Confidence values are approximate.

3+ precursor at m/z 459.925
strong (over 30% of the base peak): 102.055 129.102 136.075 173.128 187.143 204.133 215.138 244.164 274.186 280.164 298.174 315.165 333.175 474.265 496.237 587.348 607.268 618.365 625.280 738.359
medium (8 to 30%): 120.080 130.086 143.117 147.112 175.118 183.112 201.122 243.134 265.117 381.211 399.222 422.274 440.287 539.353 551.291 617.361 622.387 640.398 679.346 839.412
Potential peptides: {"KLPTVTLEYEGK": "99%"}
Modified residues: none
Calculated monoisotopic mass: 1376.7551 Da
Explained intensity: 73%
Backbone bonds with an ion: 8 of 11
Precursor neutral mass: 1376.753 Da
Residues whose order the peaks leave open: K1-T4
Fragment assignments: 102.055 -> immonium E; 129.102 -> y1-H2O; 130.086 -> y1-NH3; 136.075 -> immonium Y; 147.112 -> y1; 173.128 -> int(TV-CO); 183.112 -> int(TV-H2O); 187.143 -> int(TL-CO); 201.122 -> int(TV); 204.133 -> y2; 215.138 -> int(TL); 243.134 -> int(LE); 280.164 -> int(PTV-H2O); 298.174 -> int(PTV); 315.165 -> y3-H2O; 333.175 -> y3; 399.222 -> int(PTVT); 422.274 -> b4-H2O; 440.287 -> b4; 496.237 -> y4; 539.353 -> b5; 607.268 -> y5-H2O; 622.387 -> b6-H2O; 625.280 -> y5; 640.398 -> b6; 738.359 -> y6; 839.412 -> y7

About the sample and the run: The origin of the sample is Actinia fragacea. Conditions of this sample: extract: SDT buffer protein extract, trypsin digest. Digested with trypsin. The peptide ions were fragmented by HCD; the mass spectrometer was Q Exactive HF.